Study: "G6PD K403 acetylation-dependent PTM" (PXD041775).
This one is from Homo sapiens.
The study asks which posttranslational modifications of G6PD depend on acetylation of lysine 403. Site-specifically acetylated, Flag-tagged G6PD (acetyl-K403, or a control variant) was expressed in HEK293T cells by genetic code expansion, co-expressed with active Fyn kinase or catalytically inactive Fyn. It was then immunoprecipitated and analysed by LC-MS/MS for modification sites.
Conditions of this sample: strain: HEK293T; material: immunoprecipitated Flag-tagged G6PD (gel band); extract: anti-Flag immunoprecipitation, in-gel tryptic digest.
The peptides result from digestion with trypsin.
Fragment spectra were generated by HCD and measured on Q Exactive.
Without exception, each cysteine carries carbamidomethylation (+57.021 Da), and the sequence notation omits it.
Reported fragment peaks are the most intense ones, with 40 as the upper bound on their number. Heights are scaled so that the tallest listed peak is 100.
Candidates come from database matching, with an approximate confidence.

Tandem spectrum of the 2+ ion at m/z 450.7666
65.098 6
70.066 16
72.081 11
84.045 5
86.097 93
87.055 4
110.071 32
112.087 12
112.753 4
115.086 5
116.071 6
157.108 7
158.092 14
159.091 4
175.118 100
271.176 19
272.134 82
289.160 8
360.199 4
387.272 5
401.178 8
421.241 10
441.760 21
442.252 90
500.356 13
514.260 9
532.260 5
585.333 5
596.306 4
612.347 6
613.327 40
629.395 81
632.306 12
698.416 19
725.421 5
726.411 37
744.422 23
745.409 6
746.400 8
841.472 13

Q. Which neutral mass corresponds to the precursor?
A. M = (m/z − 1.00728) × 2 = 899.519 Da.

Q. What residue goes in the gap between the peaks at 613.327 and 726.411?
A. A difference of 113.084 is observed; it matches leucine or isoleucine (L/I), residue mass 113.084.

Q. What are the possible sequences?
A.
1. RN(+0.98)ELVIR (firm)

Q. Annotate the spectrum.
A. {"V immonium": 72.081, "E-H2O immonium": 84.045, "L/I immonium": 86.097, "R-NH3 immonium": 112.087, "y1-H2O": 157.108, "y1-NH3": 158.092, "y1": 175.118, "y2-NH3": 271.176, "b2": 272.134, "y3": 387.272, "b3": 401.178, "precursor-H2O++": 441.760, "precursor-NH3++": 442.252, "y4": 500.356, "b4": 514.260, "a5": 585.333, "b5-NH3": 596.306, "b5": 613.327, "y5": 629.395, "a6": 698.416, "b6": 726.411, "y6": 744.422}

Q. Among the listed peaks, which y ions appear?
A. y1, y3, y4, y5 and y6.